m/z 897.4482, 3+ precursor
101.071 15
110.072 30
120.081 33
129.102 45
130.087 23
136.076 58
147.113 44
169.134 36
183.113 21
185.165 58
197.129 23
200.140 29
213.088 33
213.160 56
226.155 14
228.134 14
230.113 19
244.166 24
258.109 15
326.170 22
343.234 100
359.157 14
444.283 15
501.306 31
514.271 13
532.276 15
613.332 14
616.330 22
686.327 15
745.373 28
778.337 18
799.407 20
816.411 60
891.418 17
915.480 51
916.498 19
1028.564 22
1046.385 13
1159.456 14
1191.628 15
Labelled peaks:
343.234,y3
816.411,y8
185.165,a2
136.076,imm. Y
213.160,b2
915.480,y9
129.102,y1-H2O
147.113,y1
169.134,internal PV-CO
501.306,y5
745.373,y7
130.087,y1-NH3
197.129,internal PV
616.330,y6
1028.564,y10
799.407,b8-H2O
230.113,internal TQ
532.276,b5
258.109,internal QE
1191.628,y11
101.071,imm. Q
444.283,y4
359.157,internal TQE
514.271,b5-H2O
Possible sequences:
  VIMTSVGEGPVATQEYLVAEDGTPVK (highly likely)
Modifications: none; Molecular formula: C118H192N28O41S; Matched intensity: 71%; Bonds covered: 12 of 25; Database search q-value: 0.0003; Protein match: Diphosphomevalonate decarboxylase (NCU11381, A7UX64); Protein positions: 366-391; Organism: Neurospora crassa; Measured neutral mass: 2689.323 Da; Residues the ladder does not order: V1-I2, M3-S5, V6-E15, P24-V25

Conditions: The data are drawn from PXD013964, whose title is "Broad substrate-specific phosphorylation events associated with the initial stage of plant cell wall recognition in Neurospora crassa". The sample was sourced from Neurospora crassa. Experimental condition: strain: FGSC 2489; genotype: wild type; medium: Vogel's salts, pre-grown on 2% sucrose; treatment: D-galacturonic acid + L-rhamnose; dose: 1 mM each; time: 2 minute. The protease used was trypsin. Instrument: Q Exactive.